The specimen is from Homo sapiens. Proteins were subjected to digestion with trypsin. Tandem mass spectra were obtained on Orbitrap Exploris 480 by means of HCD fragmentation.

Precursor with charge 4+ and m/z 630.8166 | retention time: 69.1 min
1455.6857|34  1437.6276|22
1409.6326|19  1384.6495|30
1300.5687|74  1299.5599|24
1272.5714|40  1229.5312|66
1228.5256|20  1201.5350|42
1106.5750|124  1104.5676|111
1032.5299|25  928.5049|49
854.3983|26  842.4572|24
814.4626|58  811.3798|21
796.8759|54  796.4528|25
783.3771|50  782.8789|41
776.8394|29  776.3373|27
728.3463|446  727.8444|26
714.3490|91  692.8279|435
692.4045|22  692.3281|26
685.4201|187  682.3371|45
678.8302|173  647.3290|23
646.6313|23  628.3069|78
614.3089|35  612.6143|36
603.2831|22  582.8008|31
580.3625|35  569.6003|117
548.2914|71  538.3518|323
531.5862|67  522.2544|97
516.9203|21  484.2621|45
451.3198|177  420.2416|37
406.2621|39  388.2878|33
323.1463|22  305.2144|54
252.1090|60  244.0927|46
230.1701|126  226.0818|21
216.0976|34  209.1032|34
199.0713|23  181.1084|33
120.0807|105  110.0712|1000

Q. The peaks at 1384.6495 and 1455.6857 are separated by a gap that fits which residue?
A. Between the peaks lies a gap of 71.0362, matching alanine (A), for which the residue mass is 71.0371.

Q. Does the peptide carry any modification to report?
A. Affirmative: a TMTpro tag on the N-terminus, carbamidomethylation on C7 and a TMTpro tag on K15.

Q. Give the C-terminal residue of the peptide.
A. Lysine, symbol K.

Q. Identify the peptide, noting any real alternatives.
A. {"[TMTpro]-TFREEQC[Carbamidomethyl]EAHNEFSK[TMTpro]": "confident"}

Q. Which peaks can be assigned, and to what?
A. 451.3198 -> y1+, 538.3518 -> y2+, 685.4201 -> y3+, 814.4626 -> y4+, 928.5049 -> y5+, 406.2621 -> b1+, 484.2621 -> b5++, 548.2914 -> b6++, 628.3069 -> b7++, 1384.6495 -> b8+, 692.8279 -> b8++, 1455.6857 -> b9+, 728.3463 -> b9++, 796.8759 -> b10++, 531.5862 -> b10+++, 569.6003 -> b11+++, 612.6143 -> b12+++, 796.4528 -> y4-H2O+, 692.4045 -> b3-NH3+, 181.1084 -> int AH-CO, 209.1032 -> int AH, 216.0976 -> int NE-CO, 226.0818 -> int NE-H2O, 244.0927 -> int NE, 252.1090 -> int HN, 323.1463 -> int AHN, 110.0712 -> imm(H), 120.0807 -> imm(F), 305.2144 -> cleaved tag

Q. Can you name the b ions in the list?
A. b1, b5, b6, b7, b8, b9, b10, b11 and b12.

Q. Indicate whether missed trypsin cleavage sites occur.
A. Number missed: 1, directly after R3.

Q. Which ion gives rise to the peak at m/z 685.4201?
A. At m/z 685.4201: y3+, corresponding to the last 3 residues (FSK), charge 1+.

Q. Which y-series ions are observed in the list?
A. y1, y2, y3, y4 and y5.